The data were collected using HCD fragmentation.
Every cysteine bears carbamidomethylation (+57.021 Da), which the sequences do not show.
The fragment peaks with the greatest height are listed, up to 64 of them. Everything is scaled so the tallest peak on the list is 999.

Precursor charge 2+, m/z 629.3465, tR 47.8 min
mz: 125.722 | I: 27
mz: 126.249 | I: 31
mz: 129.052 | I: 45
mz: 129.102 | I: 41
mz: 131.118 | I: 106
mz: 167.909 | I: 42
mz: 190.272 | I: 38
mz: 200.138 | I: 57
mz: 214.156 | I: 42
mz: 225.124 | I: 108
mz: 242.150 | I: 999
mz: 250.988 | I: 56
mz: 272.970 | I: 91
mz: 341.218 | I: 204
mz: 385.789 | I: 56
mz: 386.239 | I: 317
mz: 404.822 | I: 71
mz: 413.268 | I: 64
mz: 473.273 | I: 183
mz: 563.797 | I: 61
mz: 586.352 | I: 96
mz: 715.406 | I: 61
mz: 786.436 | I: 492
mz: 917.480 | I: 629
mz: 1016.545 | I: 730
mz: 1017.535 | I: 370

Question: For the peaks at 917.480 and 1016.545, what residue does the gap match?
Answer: The match is valine (V): gap 99.065, residue mass 99.068.

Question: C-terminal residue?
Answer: Lysine [K].

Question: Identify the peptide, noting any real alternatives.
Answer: IQVMAELSPAAK
Certainty: very high

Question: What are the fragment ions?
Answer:
* 129.102 = y1-H2O
* 200.138 = y2-H2O
* 214.156 = a2
* 225.124 = b2-NH3
* 242.150 = b2
* 341.218 = b3
* 386.239 = y4
* 473.273 = y5
* 563.797 = y11-H2O^2
* 586.352 = y6
* 715.406 = y7
* 786.436 = y8
* 917.480 = y9
* 1016.545 = y10

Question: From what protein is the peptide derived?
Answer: Interferon gamma (IFNG, P01579), residues 137 to 148.

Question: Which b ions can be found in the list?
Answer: b2 and b3.

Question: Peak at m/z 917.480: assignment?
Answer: At m/z 917.480: y9, corresponding to the last 9 residues (MAELSPAAK), charge 1+.

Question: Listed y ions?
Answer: y4, y5, y6, y7, y8, y9 and y10.